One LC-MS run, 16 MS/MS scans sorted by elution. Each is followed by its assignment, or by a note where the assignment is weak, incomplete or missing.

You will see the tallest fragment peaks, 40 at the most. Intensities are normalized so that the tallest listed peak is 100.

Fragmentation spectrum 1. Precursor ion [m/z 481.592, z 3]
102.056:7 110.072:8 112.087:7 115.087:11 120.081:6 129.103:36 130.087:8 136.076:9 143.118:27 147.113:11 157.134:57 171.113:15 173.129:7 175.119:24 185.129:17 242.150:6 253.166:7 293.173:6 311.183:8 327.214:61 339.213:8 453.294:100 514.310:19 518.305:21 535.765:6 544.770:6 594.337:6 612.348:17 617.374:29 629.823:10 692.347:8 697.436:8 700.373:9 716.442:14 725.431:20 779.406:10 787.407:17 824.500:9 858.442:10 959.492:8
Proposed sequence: ALGIETASGEPNRK
Match probability: 0.99
PTMs: none
Neutral mass: 1441.754 Da
Peak labels: 102.06 is imm E, 112.09 is imm R-NH3, 129.10 is y1-H2O, 130.09 is y1-NH3, 147.11 is y1, 157.13 is a2, 185.13 is b2, 242.15 is b3, 514.31 is y4, 535.77 is y10-H2O++, 544.77 is y10++, 629.82 is y12++, 700.37 is y6, 787.41 is y7, 858.44 is y8, 959.49 is y9

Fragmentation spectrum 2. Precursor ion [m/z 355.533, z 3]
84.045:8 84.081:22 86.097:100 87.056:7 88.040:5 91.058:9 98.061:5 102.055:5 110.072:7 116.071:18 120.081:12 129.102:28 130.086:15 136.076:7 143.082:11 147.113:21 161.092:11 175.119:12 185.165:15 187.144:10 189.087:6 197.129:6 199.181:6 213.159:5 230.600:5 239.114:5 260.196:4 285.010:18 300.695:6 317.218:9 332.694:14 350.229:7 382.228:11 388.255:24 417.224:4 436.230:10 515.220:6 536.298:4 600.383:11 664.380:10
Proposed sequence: NQHSPLAGLK
Match probability: 0.90
PTMs: none
Neutral mass: 1063.577 Da
Peak labels: 84.05 is imm Q-NH3, 84.08 is imm K-NH3, 86.10 is imm L/I, 87.06 is a1, 110.07 is imm H, 129.10 is y1-H2O, 130.09 is y1-NH3, 147.11 is y1, 260.20 is y2, 317.22 is y3, 388.26 is y4

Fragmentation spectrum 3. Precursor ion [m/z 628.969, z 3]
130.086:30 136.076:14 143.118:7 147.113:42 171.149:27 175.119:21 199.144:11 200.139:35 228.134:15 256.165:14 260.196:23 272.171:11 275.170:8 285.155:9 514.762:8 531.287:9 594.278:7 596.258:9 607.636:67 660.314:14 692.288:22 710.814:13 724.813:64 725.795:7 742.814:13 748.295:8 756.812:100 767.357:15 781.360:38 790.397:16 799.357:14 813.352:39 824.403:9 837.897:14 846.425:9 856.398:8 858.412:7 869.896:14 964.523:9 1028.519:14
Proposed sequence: RM(ox)NMYREEEQEIIK
Match probability: 0.45
Alternatives: RMNM(ox)YREEEQEIIK, probability 0.45
The doubt is over which residue is modified.
Neutral mass: 1883.885 Da
Peak labels, taking the likeliest candidate: 130.09 is y1-NH3, 136.08 is imm Y, 147.11 is y1, 260.20 is y2, 607.64 is precursor-CH4SO+++, 692.29 is b10++, 748.30 is b11-NH3++, 756.81 is b11++, 813.35 is b12++, 869.90 is b13++

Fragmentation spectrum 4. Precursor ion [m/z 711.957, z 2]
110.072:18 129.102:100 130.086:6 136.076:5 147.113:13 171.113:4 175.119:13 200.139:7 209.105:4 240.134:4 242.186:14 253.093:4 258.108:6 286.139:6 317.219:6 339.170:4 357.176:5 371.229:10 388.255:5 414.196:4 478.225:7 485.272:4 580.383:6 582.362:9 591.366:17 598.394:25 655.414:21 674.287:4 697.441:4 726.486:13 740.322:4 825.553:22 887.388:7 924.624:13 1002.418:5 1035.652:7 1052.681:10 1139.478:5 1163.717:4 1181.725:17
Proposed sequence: IKEQVVKPLAGLK
Match probability: 0.99
PTMs: none
Neutral mass: 1421.899 Da
Peak labels: 129.10 is y1-H2O, 130.09 is y1-NH3, 147.11 is y1, 171.11 is internal GL, 242.19 is b2, 258.11 is internal EQ, 317.22 is y3, 357.18 is internal EQV, 371.23 is b3, 388.26 is y4, 485.27 is internal KEQV, 582.36 is b11++, 591.37 is y11++, 598.39 is y6, 655.41 is y12++, 726.49 is y7, 825.55 is y8, 924.62 is y9, 1035.65 is b9, 1052.68 is y10, 1163.72 is b11, 1181.73 is y11
Another precursor seems to contribute: AKENNIDHAHDFFDESSR/3 at m/z 711.32, with 175.12 is y1, 200.14 is b2, 478.23 is y4, 740.32 is y6, 887.39 is y7, 1002.42 is y8, 1139.48 is y9

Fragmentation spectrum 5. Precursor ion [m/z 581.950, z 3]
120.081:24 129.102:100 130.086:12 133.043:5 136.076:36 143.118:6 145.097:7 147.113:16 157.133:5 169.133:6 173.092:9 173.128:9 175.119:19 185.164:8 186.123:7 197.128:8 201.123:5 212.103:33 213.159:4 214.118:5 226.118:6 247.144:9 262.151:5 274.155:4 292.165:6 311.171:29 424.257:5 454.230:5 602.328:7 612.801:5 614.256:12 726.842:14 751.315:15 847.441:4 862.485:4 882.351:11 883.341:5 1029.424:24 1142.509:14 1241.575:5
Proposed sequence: KYPNVIFMHC(cam)SGYK
Match probability: 0.99
PTMs: carbamidomethylation on C10
Neutral mass: 1742.828 Da
Peak labels: 120.08 is imm F, 129.10 is y1-H2O, 130.09 is y1-NH3, 133.04 is imm C(cam), 136.08 is imm Y, 147.11 is y1, 185.16 is internal VI-CO, 186.12 is internal NV-CO, 212.10 is internal PN, 213.16 is internal VI, 214.12 is internal NV, 274.16 is b2-H2O, 292.17 is b2, 311.17 is internal PNV, 424.26 is internal PNVI, 454.23 is y4, 602.33 is b5, 614.26 is y5, 726.84 is y12++, 751.32 is y6, 862.49 is b7, 882.35 is y7, 1029.42 is y8, 1142.51 is y9, 1241.58 is y10

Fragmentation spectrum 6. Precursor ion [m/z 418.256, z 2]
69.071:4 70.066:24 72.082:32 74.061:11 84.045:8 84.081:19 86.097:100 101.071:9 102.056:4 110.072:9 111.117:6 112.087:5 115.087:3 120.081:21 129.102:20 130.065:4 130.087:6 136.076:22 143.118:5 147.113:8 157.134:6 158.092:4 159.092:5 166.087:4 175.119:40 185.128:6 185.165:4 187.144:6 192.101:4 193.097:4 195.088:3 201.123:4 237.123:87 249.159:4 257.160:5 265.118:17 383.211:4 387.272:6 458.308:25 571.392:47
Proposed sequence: TYLALVR
Match probability: 0.99
PTMs: none
Neutral mass: 834.497 Da
Peak labels: 72.08 is imm V, 74.06 is a1, 86.10 is imm L/I, 112.09 is imm R-NH3, 136.08 is imm Y, 157.13 is internal LA-CO, 158.09 is y1-NH3, 175.12 is y1, 185.13 is internal LA, 237.12 is a2, 257.16 is y2-NH3, 265.12 is b2, 387.27 is y3, 458.31 is y4, 571.39 is y5

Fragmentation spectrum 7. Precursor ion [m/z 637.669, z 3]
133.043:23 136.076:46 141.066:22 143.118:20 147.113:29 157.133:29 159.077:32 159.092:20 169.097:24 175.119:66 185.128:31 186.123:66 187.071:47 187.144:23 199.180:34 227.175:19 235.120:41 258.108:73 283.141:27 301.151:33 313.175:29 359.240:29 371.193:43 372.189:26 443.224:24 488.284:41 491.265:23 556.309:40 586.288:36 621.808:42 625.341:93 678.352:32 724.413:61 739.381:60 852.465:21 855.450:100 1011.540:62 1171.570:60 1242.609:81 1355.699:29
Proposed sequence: GKDAAIIAC(cam)GVMVHEALR
Match probability: 0.99
PTMs: carbamidomethylation on C9
Neutral mass: 1909.985 Da
Peak labels: 133.04 is imm C(cam), 157.13 is internal AI-CO, 159.08 is internal DA-CO, 169.10 is b2-NH3, 175.12 is y1, 185.13 is internal AI, 186.12 is b2, 187.07 is internal DA, 199.18 is internal II-CO, 227.18 is internal II, 258.11 is internal DAA, 283.14 is b3-H2O, 301.15 is b3, 313.18 is y5++, 359.24 is y3, 371.19 is internal DAAI, 372.19 is b4, 443.22 is b5, 488.28 is y4, 556.31 is b6, 586.29 is y10++, 621.81 is y11++, 625.34 is y5, 678.35 is y12++, 724.41 is y6, 855.45 is y7, 1011.54 is y9, 1171.57 is y10, 1242.61 is y11, 1355.70 is y12

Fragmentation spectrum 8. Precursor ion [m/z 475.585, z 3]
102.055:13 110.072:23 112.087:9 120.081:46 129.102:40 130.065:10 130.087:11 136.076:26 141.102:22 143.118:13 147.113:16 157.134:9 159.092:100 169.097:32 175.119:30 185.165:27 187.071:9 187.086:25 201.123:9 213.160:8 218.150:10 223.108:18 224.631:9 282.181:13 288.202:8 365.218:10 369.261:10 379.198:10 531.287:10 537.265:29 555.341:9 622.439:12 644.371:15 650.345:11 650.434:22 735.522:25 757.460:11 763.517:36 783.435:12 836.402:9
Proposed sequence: KYSPIGELGDFAK
Match probability: 0.99
PTMs: none
Neutral mass: 1423.733 Da
Peak labels: 102.06 is imm E, 120.08 is imm F, 129.10 is y1-H2O, 130.09 is y1-NH3, 136.08 is imm Y, 147.11 is y1, 201.12 is y2-NH3, 218.15 is y2, 365.22 is y3, 379.20 is b3, 537.27 is y5, 650.35 is y6

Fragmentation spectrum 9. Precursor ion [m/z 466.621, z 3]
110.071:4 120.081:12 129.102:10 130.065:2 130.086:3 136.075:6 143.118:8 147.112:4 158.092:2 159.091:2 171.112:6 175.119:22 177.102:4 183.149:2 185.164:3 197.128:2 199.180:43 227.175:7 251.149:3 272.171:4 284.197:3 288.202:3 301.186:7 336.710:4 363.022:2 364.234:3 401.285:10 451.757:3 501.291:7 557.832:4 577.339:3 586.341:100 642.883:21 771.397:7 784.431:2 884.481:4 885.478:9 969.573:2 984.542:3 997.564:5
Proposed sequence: LIGLVTERDILR
Match probability: 0.99
PTMs: none
Neutral mass: 1396.841 Da
Peak labels: 143.12 is internal IG-CO, 158.09 is y1-NH3, 171.11 is internal IG, 175.12 is y1, 199.18 is a2, 227.18 is b2, 284.20 is b3, 288.20 is y2, 336.71 is y5++, 401.29 is y3, 451.76 is y7++, 501.29 is y8++, 557.83 is y9++, 577.34 is y10-H2O++, 586.34 is y10++, 642.88 is y11++, 784.43 is y6-NH3, 885.48 is y7-NH3, 969.57 is a9, 984.54 is y8-NH3, 997.56 is b9

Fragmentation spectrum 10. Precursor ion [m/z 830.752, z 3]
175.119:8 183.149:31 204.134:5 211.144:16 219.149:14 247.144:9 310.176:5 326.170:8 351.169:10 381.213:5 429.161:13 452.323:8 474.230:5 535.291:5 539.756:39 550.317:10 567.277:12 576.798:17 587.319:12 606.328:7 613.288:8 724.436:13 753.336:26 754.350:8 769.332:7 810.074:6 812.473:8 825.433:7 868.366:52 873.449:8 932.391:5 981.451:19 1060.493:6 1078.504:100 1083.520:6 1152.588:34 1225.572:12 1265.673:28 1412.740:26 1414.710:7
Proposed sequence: KPLLANSPSEDLFPIDGEGEAYK
Match probability: 0.99
PTMs: none
Neutral mass: 2489.234 Da
Peak labels: 183.15 is internal PL-CO, 211.14 is internal PL, 310.18 is y2, 326.17 is internal PID, 381.21 is y3, 429.16 is internal PSED, 452.32 is b4, 539.76 is y10++, 567.28 is y5, 576.80 is b11++, 613.29 is y11++, 724.44 is b7, 753.34 is y7, 868.37 is y8, 981.45 is y9, 1060.49 is y10-H2O, 1078.50 is y10, 1152.59 is b11, 1225.57 is y11, 1265.67 is b12, 1412.74 is b13

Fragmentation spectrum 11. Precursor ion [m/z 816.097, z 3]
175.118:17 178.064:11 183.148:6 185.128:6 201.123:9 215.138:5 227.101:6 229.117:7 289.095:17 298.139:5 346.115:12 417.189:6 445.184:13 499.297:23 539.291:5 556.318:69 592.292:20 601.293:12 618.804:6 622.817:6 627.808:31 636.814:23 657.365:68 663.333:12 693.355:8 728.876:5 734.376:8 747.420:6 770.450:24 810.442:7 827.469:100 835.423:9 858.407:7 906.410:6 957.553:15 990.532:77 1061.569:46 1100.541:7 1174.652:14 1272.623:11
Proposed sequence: C(cam)QGVGKIDLETALAYGITGPNLR
Match probability: 0.99
PTMs: carbamidomethylation on C1
Neutral mass: 2445.269 Da
Peak labels: 175.12 is y1, 185.13 is internal AL, 201.12 is internal ID-CO, 215.14 is internal IT, 229.12 is internal ID, 289.10 is b2, 346.12 is b3, 417.19 is a4, 445.18 is b4, 499.30 is y4, 539.29 is y5-NH3, 556.32 is y5, 592.29 is b11-H2O++, 601.29 is b11++, 627.81 is b12-H2O++, 636.81 is b12++, 657.37 is y6, 693.36 is b13++, 728.88 is b14++, 770.45 is y7, 810.44 is y8-NH3, 827.47 is y8, 858.41 is b8, 990.53 is y9, 1061.57 is y10, 1100.54 is b10, 1174.65 is y11, 1272.62 is b12

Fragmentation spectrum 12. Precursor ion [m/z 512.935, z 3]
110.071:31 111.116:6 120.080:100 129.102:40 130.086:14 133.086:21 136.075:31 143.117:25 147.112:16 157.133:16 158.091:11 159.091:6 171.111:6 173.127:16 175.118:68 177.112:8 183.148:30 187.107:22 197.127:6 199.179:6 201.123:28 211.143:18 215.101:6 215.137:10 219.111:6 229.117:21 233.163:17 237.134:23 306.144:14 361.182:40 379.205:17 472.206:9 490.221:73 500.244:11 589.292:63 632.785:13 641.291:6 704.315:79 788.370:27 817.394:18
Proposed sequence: LSLTSFAIDVEADR
Match probability: 0.99
PTMs: none
Neutral mass: 1535.783 Da
Peak labels: 120.08 is imm F, 158.09 is y1-NH3, 173.13 is a2, 175.12 is y1, 187.11 is internal DV-CO, 197.13 is internal LT-H2O, 201.12 is b2, 215.10 is internal DV, 215.14 is internal LT, 219.11 is internal FA, 229.12 is internal ID, 306.14 is internal SFA, 361.18 is y3, 472.21 is y4-H2O, 490.22 is y4, 589.29 is y5, 704.32 is y6, 817.39 is y7

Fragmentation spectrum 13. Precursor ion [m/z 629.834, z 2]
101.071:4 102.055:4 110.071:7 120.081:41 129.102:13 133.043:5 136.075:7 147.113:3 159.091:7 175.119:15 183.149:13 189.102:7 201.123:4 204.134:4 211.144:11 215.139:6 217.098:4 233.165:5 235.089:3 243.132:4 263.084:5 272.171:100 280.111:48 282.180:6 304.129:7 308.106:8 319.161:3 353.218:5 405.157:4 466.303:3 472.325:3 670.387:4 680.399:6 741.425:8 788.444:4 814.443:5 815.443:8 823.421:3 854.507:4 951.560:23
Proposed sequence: C(cam)FPLAALVDPR
Match probability: 0.99
PTMs: carbamidomethylation on C1
Neutral mass: 1257.653 Da
Peak labels: 120.08 is imm F, 133.04 is a1, 175.12 is y1, 183.15 is internal PL-CO, 211.14 is internal PL, 272.17 is y2, 280.11 is a2, 282.18 is internal PLA, 308.11 is b2, 353.22 is internal PLAA, 405.16 is b3, 466.30 is internal PLAAL, 670.39 is y6, 741.43 is y7, 854.51 is y8, 951.56 is y9

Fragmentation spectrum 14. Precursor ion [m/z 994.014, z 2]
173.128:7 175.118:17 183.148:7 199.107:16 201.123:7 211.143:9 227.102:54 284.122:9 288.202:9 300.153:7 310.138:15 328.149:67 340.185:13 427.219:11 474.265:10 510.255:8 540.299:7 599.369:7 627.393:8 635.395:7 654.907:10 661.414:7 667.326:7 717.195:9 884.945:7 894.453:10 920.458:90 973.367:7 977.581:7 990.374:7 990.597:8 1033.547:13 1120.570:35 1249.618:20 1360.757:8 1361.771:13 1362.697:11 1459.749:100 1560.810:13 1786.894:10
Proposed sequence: VTPETPLESLPWYGELR
Match probability: 0.99
PTMs: none
Neutral mass: 1986.013 Da
Peak labels: 173.13 is a2, 175.12 is y1, 183.15 is internal PL-CO, 199.11 is internal TP, 201.12 is b2, 211.14 is internal PL, 227.10 is internal PE, 288.20 is y2, 300.15 is internal GEL, 310.14 is internal TPE-H2O, 328.15 is internal TPE, 340.19 is internal PLE, 427.22 is b4, 474.27 is y4, 510.26 is b5-H2O, 540.30 is internal PLESL, 667.33 is internal PETPLE, 884.95 is y15-H2O++, 920.46 is y7, 1033.55 is y8, 1120.57 is y9, 1249.62 is y10, 1362.70 is y11, 1459.75 is y12, 1560.81 is y13, 1786.89 is y15

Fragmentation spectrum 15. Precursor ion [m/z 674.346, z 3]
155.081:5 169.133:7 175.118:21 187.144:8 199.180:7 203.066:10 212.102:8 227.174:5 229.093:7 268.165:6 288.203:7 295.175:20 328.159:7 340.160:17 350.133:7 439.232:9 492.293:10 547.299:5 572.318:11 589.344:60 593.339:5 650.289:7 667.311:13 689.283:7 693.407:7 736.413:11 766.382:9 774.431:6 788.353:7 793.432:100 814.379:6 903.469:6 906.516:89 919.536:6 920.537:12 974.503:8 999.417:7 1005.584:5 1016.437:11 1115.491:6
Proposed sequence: SDFPNQVNNVLGFPGIFR
Match probability: 0.99
PTMs: none
Neutral mass: 2020.016 Da
Peak labels: 155.08 is internal PG, 175.12 is y1, 203.07 is b2, 212.10 is internal PN, 229.09 is internal NN, 268.17 is internal PGI, 295.18 is y5++, 328.16 is internal VNN, 340.16 is internal PNQ, 350.13 is b3, 439.23 is internal PNQV, 492.29 is y4, 572.32 is y5-NH3, 589.34 is y5, 667.31 is internal PNQVNN, 689.28 is b6, 736.41 is y6, 788.35 is b7, 793.43 is y7, 906.52 is y8, 999.42 is b9-NH3, 1005.58 is y9, 1016.44 is b9

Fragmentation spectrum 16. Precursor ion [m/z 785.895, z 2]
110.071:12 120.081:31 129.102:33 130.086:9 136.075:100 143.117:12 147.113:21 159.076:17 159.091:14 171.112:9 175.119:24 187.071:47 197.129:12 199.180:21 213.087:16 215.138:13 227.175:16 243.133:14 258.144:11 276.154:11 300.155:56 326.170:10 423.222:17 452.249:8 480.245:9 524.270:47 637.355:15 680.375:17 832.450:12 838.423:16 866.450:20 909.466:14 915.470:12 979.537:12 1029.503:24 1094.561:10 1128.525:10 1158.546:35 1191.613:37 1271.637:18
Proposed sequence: GELLENMFITFEK
Match probability: 0.99
PTMs: none
Neutral mass: 1569.775 Da
Peak labels: 120.08 is imm F, 129.10 is y1-H2O, 130.09 is y1-NH3, 147.11 is y1, 159.08 is a2, 187.07 is b2, 197.13 is internal IT-H2O, 199.18 is internal LL-CO, 215.14 is internal IT, 227.18 is internal LL, 243.13 is internal EL, 258.14 is y2-H2O, 276.15 is y2, 300.16 is b3, 423.22 is y3, 524.27 is y4, 637.36 is y5, 915.47 is y7, 1029.50 is y8, 1158.55 is y9, 1271.64 is y10

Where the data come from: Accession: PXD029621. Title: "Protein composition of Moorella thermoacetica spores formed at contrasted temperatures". Sample source (organism): Moorella thermoacetica ATCC 39073. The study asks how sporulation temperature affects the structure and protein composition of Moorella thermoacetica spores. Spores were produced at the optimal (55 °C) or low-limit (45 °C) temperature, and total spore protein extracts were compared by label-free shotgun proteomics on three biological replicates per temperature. Conditions of this sample: strain: ATCC 39073; material: spores; treatment: sporulation at 55 °C; medium: meat liver agar; extract: total spore protein extract. For digestion, trypsin was used. Spectra were acquired by HCD fragmentation; the instrument was Exactive Plus.